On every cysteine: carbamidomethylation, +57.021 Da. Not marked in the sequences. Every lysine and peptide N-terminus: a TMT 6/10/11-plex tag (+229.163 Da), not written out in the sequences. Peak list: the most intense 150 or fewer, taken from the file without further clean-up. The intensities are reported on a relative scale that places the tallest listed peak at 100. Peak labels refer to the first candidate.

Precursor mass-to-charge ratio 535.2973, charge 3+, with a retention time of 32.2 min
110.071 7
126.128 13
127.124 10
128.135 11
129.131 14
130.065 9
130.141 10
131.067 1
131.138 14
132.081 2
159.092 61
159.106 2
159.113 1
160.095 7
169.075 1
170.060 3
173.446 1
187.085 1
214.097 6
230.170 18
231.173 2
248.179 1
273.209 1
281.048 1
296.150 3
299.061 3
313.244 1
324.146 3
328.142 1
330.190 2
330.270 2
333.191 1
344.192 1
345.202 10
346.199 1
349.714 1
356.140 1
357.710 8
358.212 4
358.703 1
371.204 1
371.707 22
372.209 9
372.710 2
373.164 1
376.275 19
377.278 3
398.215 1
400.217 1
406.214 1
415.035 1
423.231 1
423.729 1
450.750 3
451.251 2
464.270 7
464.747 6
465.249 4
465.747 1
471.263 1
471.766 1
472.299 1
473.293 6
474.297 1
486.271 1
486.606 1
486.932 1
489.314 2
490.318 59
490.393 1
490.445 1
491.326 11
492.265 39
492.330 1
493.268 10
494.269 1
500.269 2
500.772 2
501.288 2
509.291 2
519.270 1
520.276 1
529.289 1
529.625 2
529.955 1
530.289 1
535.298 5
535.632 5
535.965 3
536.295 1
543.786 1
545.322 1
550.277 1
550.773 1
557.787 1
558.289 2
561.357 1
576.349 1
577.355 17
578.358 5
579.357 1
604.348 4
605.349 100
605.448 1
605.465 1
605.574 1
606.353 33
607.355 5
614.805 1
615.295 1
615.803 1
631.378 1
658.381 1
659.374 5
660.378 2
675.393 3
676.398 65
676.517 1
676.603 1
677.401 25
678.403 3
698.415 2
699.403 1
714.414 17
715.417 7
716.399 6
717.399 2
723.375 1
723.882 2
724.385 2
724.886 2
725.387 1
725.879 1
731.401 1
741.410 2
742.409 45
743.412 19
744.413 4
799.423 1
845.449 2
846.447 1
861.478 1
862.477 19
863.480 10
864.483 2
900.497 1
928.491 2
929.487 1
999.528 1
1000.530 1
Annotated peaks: 110.071 imm H | 126.128 reporter ion | 127.124 reporter ion | 128.135 reporter ion | 129.131 reporter ion | 130.141 reporter ion | 131.138 reporter ion | 159.092 imm W | 160.095 imm W isotope | 230.170 whole tag | 231.173 whole tag isotope | 296.150 int HW-CO | 324.146 int HW | 330.190 y3-NH3^2+ | 371.707 b4^2+ | 372.209 b4^2+ isotope | 372.710 b4^2+ 2nd isotope | 373.164 int WW | 376.275 y1 | 377.278 y1 isotope | 398.215 int FLH | 423.231 y4-NH3^2+ | 423.729 y4-NH3^2+ isotope | 464.270 a2 | 464.747 b5^2+ | 465.249 b5^2+ isotope | 465.747 b5^2+ 2nd isotope | 473.293 y2-NH3 | 474.297 y2-NH3 isotope | 490.318 y2 | 491.326 y2 isotope | 492.265 b2 | 492.330 y2 2nd isotope | 493.268 b2 isotope | 494.269 b2 2nd isotope | 500.269 y5^2+ | 500.772 y5^2+ isotope | 529.289 parent-H2O^3+ | 529.625 parent-NH3^3+ | 529.955 parent-NH3^3+ isotope | 530.289 parent-NH3^3+ 2nd isotope | 535.298 parent^3+ | 535.632 parent^3+ isotope | 535.965 parent^3+ 2nd isotope | 536.295 parent^3+ 3rd isotope | 557.787 b6^2+ | 558.289 b6^2+ isotope | 577.355 a3 | 578.358 a3 isotope | 579.357 a3 2nd isotope | 605.349 b3 | 614.805 b7^2+ | 659.374 y3-NH3 | 660.378 y3-NH3 isotope | 676.398 y3 | 677.401 y3 isotope | 678.403 y3 2nd isotope | 714.414 a4 | 715.417 a4 isotope | 742.409 b4 | 743.412 b4 isotope | 744.413 b4 2nd isotope | 845.449 y4-NH3 | 846.447 y4-NH3 isotope | 862.477 y4 | 863.480 y4 isotope | 864.483 y4 2nd isotope | 900.497 a5 | 928.491 b5 | 929.487 b5 isotope | 999.528 y5 | 1000.530 y5 isotope
Best hit: DFLHWWNK (confidence 0.99)
PTMs: only the fixed ones
Formula: C73[13C]8H112N16[15N]2O16
Calculated mass: 1602.8713 Da
Mass error: -0.8 ppm
Intensity explained: 82%
Cleavages seen: 6 of 7
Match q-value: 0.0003
Source protein: NADH dehydrogenase [ubiquinone] iron-sulfur protein 7, mitochondrial (At5g11770, Q42577)
Organism: Arabidopsis thaliana
Measured neutral mass: 1602.870 Da
Order taken from the database: D1-F2

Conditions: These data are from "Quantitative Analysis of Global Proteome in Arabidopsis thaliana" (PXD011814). The sample derives from Arabidopsis thaliana. Liquid nitrogen grinding, urea lysis, TCA precipitation, trypsin digestion, TMT 6-plex labelling, high pH RP-HPLC into 18 fractions, nanoLC-MS/MS on Q Exactive with EASY-nLC 1000. Sample conditions: material: seedling. The protease used was trypsin. The peptide ions were fragmented by HCD; the mass spectrometer was Q Exactive.